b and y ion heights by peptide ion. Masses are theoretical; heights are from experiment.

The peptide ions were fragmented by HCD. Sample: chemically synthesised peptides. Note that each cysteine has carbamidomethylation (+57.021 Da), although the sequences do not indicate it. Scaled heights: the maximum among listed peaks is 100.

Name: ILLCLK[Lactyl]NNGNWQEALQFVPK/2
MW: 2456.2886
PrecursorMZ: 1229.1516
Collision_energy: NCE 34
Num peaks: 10
147.113 29 y1
227.175 38 b2
244.166 100 y2
340.259 16 b3
343.234 13 y3
490.302 16 y4
618.361 20 y5
802.482 12 y7
931.525 16 y8
1416.727 16 y12

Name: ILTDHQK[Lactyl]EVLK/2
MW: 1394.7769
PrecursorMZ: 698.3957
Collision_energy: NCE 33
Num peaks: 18
147.113 94 y1
227.175 100 b2
260.197 58 y2
359.265 8 y3
443.250 11 b4
477.274 38 y7 2+
585.312 49 y9 2+
641.854 36 y10 2+
688.424 23 y5
708.367 11 b6
816.483 21 y6
908.484 19 b7
953.541 18 y7
1037.526 54 b8
1068.568 12 y8
1136.595 41 b9
1169.616 32 y9
1249.679 13 b10

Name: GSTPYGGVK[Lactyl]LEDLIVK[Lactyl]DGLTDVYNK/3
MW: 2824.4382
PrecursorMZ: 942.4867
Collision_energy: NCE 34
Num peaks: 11
147.113 43 y1
261.156 33 y2
424.219 44 y3
523.287 24 y4
739.362 20 y6
909.468 45 y8
1024.495 100 y9
1224.611 42 y10
1276.606 20 b12
1323.679 45 y11
1389.690 23 b13

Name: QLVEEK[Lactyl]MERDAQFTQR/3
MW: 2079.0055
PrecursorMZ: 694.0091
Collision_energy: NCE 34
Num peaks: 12
175.119 100 y1
242.150 67 b2
303.178 19 y2
341.218 31 b3
433.212 11 y7 2+
470.261 12 b4
599.304 17 b5
608.306 29 b9 2+
865.416 32 y7
889.425 86 b14 2+
930.460 32 b7
1215.604 50 b9

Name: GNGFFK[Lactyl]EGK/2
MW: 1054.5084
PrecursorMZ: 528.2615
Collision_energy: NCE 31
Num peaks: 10
147.113 100 y1
172.072 31 b2
204.134 38 y2
229.093 16 b3
267.150 11 y4 2+
333.177 13 y3
533.293 44 y4
680.361 82 y5
827.430 16 y6
884.451 24 y7

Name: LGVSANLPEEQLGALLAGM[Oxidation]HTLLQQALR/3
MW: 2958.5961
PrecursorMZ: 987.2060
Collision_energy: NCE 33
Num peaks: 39
171.113 16 b2
175.119 26 y1
270.181 7 b3
288.203 7 y2
357.213 5 b4
359.240 9 y3
428.250 7 b5
487.299 12 y4
540.320 4 y9 2+
542.293 12 b6
615.357 20 y5
642.348 7 y11 2+
655.377 24 b7
677.867 5 y12 2+
728.441 18 y6
734.409 7 y13 2+
790.951 6 y14 2+
826.469 7 y15 2+
841.525 13 y7
854.980 11 y16 2+
911.522 11 y17 2+
942.573 23 y8
975.551 6 y18 2+
1040.073 11 y19 2+
1079.632 24 y9
1104.594 10 y20 2+
1153.120 100 y21 2+
1209.662 12 y22 2+
1226.667 9 y10
1266.684 12 y23 2+
1283.689 32 y11
1302.202 4 y24 2+
1345.718 6 y25 2+
1354.726 32 y12
1379.717 4 b14
1467.810 24 y13
1580.894 15 y14
1651.931 6 y15
1708.953 13 y16

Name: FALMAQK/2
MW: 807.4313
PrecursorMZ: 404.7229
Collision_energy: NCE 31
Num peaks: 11
147.113 23 y1
219.113 70 b2
275.171 16 y2
295.670 6 y5 2+
331.189 4 y6 2+
332.197 8 b3
346.208 38 y3
477.249 45 y4
534.274 1 b5
590.333 100 y5
661.370 56 y6

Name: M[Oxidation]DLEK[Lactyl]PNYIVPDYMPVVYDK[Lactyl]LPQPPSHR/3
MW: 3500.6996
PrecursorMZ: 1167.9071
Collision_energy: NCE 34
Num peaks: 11
175.119 100 y1
263.070 31 b2
376.154 60 b3
505.196 30 b4
593.315 45 y5
818.427 100 y7
1131.627 19 y9
1246.654 32 y10
1350.678 34 y22 2+
1409.717 25 y11
1704.907 17 y14

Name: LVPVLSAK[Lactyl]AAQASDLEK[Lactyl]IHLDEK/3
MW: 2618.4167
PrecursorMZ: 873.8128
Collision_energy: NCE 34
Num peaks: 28
147.113 16 y1
213.160 33 b2
276.155 45 y2
310.213 54 b3
391.182 34 y3
409.281 3 b4
504.266 33 y4
542.288 8 y8 2+
598.830 3 y9 2+
641.325 100 y5
699.859 6 y11 2+
735.378 4 y12 2+
754.409 36 y6
834.926 10 y14 2+
870.444 11 y15 2+
954.525 32 y7
970.502 8 y16 2+
1049.537 11 y18 2+
1083.568 29 y8
1106.079 4 y19 2+
1196.652 23 y9
1204.139 5 y21 2+
1311.679 17 y10
1398.711 40 y11
1469.748 38 y12
1597.807 8 y13
1668.844 12 y14
1739.881 11 y15

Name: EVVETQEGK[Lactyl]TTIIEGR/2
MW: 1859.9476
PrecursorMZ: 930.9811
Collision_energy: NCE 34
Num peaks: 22
175.119 16 y1
229.118 90 b2
232.140 48 y2
328.187 16 b3
361.183 44 y3
457.229 10 b4
474.267 52 y4
558.277 4 b5
587.351 18 y5
686.336 2 b6
688.399 28 y6
789.446 52 y7
815.378 2 b7
989.563 18 y8
1046.584 100 y9
1072.516 2 b9
1175.627 69 y10
1303.685 45 y11
1387.695 5 b12
1404.733 54 y12
1533.776 28 y13
1632.844 9 y14

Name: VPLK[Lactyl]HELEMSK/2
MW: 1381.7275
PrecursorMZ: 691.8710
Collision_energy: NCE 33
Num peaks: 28
147.113 14 y1
197.128 15 b2
234.145 26 y2
310.213 4 b3
365.185 16 y3
388.719 2 b6 2+
437.210 3 y7 2+
445.261 1 b7 2+
494.228 7 y4
509.782 7 b8 2+
510.329 8 b4
537.268 12 y8 2+
575.302 1 b9 2+
593.810 11 y9 2+
607.312 9 y5
618.818 1 b10 2+
642.337 100 y10 2+
647.388 4 b5
736.355 14 y6
776.430 9 b6
873.413 43 y7
889.514 7 b7
1018.557 15 b8
1073.530 26 y8
1149.597 6 b9
1186.614 21 y9
1236.629 3 b10
1283.666 7 y10